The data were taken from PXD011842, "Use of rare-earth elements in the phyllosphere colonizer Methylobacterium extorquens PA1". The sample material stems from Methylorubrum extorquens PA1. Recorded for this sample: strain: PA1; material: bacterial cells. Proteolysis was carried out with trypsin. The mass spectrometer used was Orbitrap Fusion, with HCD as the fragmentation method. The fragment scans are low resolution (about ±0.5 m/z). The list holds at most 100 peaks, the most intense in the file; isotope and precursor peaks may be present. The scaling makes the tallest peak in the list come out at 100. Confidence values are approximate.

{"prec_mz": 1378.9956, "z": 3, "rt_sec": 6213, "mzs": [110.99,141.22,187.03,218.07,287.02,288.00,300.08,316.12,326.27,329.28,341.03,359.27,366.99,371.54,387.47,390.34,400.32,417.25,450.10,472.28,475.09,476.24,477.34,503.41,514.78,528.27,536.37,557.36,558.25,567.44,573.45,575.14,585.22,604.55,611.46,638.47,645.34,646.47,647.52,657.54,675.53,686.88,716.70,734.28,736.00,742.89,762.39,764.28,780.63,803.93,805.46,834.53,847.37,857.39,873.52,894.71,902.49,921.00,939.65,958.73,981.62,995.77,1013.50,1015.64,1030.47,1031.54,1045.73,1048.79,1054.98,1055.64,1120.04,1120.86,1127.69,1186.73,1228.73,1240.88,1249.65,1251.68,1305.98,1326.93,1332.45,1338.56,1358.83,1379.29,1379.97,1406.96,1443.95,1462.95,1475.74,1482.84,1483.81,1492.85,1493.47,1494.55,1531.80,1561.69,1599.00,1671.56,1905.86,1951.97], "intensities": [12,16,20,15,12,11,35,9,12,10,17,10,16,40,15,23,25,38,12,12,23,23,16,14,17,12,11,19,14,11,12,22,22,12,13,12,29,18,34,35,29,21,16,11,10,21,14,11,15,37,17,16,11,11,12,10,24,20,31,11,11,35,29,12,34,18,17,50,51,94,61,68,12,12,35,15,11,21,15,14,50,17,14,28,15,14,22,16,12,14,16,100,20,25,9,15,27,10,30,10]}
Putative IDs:
#1 N(deam)ANGASDSETLSGAVERHLADYFSGYRDTLPPPGLYHR [very low]
#2 NANGASDSETLSGAVERHLADYFSGYRDTLPPPGLYHR as its M+1 isotope [very low]
#3 NAN(deam)GASDSETLSGAVERHLADYFSGYRDTLPPPGLYHR [very low]
Neutral mass: 4133.965 Da
What each peak is (top candidate): 187.03 -> b2, 341.03 -> b4-17, 475.09 -> y3, 645.34 -> y5, 847.37 -> b9, 921.00 -> y23^3+, 995.77 -> b28^3+, 1048.79 -> b21^2+, 1492.85 -> b28^2+, 1494.55 -> y26^2+